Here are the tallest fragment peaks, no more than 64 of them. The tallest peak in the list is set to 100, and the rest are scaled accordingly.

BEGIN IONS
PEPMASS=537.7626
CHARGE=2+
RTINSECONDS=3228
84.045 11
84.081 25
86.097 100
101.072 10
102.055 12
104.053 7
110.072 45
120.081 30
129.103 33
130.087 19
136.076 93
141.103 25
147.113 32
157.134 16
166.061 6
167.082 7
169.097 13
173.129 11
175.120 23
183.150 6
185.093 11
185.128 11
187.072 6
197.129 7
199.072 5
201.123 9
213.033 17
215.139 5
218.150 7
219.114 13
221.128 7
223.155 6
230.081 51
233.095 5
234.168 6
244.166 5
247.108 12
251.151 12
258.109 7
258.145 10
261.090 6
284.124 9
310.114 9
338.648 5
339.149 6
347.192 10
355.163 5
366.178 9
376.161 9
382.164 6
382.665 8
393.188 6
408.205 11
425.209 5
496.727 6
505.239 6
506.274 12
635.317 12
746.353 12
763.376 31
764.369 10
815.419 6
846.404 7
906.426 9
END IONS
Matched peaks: 84.05 -> Imm-E-H2O | 84.08 -> Imm-K-NH3 | 86.10 -> Imm-L/I | 102.06 -> Imm-E | 104.05 -> Imm-M | 129.10 -> y1-H2O+ | 130.09 -> y1-NH3+ | 141.10 -> a2+ | 147.11 -> y1+ | 169.10 -> b2+ | 258.11 -> internal ADA | 258.15 -> y2-H2O+ | 284.12 -> b3+ | 347.19 -> y3+ | 355.16 -> b4+ | 906.43 -> y8+
Match: PADAMELAEK
Chance of being right: 70%
Neutral mass: 1073.511 Da

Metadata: Species in the dataset: Caenorhabditis elegans and Homo sapiens. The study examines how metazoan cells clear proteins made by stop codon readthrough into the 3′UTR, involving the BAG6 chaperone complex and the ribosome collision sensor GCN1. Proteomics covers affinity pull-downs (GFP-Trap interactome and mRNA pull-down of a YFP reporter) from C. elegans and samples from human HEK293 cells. Digestion was done with trypsin. Instrument: Q Exactive HF, HCD.